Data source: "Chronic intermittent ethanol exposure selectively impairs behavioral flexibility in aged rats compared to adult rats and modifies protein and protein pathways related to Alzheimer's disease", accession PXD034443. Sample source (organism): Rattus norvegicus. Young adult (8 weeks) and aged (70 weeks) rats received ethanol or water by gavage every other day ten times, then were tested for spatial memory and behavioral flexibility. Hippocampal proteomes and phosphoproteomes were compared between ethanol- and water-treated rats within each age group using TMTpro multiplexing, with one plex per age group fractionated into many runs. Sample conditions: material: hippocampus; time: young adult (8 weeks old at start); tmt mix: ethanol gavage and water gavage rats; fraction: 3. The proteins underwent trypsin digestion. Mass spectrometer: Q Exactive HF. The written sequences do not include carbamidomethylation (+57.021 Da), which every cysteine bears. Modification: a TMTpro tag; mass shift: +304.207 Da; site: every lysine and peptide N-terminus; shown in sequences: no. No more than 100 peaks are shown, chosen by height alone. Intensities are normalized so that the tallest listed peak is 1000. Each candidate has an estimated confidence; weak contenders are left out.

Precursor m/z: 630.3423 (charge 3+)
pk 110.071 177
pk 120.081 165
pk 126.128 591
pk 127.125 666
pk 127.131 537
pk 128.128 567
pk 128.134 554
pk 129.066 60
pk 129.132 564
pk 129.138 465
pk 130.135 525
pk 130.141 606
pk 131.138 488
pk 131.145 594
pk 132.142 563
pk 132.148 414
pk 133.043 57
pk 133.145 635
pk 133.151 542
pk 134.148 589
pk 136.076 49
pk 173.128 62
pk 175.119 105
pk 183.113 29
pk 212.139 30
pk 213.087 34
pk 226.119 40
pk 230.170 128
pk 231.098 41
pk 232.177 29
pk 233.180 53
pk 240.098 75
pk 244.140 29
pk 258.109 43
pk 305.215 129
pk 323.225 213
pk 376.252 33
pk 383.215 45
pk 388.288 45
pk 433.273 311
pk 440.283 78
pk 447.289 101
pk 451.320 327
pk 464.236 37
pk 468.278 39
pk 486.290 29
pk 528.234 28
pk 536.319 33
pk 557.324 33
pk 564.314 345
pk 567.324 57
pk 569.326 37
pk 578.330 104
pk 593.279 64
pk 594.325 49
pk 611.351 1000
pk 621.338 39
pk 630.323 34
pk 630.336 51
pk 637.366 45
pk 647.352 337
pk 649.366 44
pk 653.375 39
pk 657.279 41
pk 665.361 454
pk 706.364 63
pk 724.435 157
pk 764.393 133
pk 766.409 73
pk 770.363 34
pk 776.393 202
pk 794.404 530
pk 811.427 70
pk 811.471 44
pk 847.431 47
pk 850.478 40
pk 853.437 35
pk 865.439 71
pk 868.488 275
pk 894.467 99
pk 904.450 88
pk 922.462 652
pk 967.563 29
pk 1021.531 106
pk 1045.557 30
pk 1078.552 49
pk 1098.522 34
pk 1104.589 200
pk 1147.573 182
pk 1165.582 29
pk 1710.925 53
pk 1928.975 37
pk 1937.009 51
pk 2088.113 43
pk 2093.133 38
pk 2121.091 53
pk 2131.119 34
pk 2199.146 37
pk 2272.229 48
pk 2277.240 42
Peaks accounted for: 451.320 y1 +K | 611.351 y2 +C | 724.435 y3 +I | 811.471 y4 +S | 868.488 y5 +G | 967.563 y6 +V | 433.273 b1 +Q | 564.314 b2 +M | 665.361 b3 +T | 794.404 b4 +E | 922.462 b5 +Q | 1021.531 b6 +V | 1078.552 b7 +G | 1165.582 b8 +S | 594.325 y2-NH3 | 850.478 y5-H2O | 647.352 b3-H2O | 776.393 b4-H2O | 904.450 b5-H2O | 1147.573 b8-H2O | 536.319 a2 | 637.366 a3 | 766.409 a4 | 894.467 a5 | 213.087 internal TE-H2O | 231.098 internal TE | 240.098 internal EQ-H2O | 258.109 internal EQ | 133.043 Imm-C(cam) | 305.215 intact tag | 126.128 tag reporter | 127.125 tag reporter | 127.131 tag reporter | 128.128 tag reporter | 128.134 tag reporter | 129.132 tag reporter | 129.138 tag reporter | 130.135 tag reporter | 130.141 tag reporter | 131.138 tag reporter | 131.145 tag reporter | 132.142 tag reporter | 132.148 tag reporter | 133.145 tag reporter | 133.151 tag reporter | 134.148 tag reporter
Top hit: QMTEQVGSICK
Est. probability: 99%
Mods: only the fixed ones | Calculated mass: 1888.0043 Da | Precursor mass error: +0.4 ppm | Intensity explained: 82% | Cleavages seen: 10 of 10 | Neutral mass: 1888.005 Da